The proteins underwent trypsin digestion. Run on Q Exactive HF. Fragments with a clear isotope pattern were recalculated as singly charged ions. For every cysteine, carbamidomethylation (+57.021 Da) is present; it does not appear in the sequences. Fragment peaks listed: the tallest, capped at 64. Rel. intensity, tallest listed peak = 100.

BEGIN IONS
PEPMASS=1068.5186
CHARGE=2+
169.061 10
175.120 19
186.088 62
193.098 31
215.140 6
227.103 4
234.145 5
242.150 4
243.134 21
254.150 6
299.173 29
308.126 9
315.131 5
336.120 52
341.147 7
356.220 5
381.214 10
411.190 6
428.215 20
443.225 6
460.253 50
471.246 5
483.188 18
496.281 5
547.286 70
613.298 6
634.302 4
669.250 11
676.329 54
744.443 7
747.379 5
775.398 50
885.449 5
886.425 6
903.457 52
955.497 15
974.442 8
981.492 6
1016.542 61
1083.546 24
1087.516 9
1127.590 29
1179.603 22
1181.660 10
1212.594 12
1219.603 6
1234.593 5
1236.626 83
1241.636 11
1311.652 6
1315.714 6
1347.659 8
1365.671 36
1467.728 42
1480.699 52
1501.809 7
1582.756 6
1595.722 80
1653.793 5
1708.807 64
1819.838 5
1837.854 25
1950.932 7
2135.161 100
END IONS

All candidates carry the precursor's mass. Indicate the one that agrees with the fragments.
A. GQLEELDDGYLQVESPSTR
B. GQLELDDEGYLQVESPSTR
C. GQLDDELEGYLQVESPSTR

B = GQLELDDEGYLQVESPSTR.

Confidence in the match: very likely
Matched peaks: b2-NH3 (169.061), y1 (175.120), b2 (186.088), int LE-CO (215.140), int QL (242.150), int LE (243.134), b3 (299.173), int LEL (356.220), b4-NH3 (411.190), b4 (428.215), y4-NH3 (443.225), y4 (460.253), int LELD (471.246), y5 (547.286), y6 (676.329), y7 (775.398), y8-H2O (885.449), y8-NH3 (886.425), y8 (903.457), y9 (1016.542), y10 (1179.603), y11-NH3 (1219.603), y11 (1236.626), y12-H2O (1347.659), y12 (1365.671), y13 (1480.699), y14 (1595.722), y15 (1708.807), y16-H2O (1819.838), y16 (1837.854), y17 (1950.932)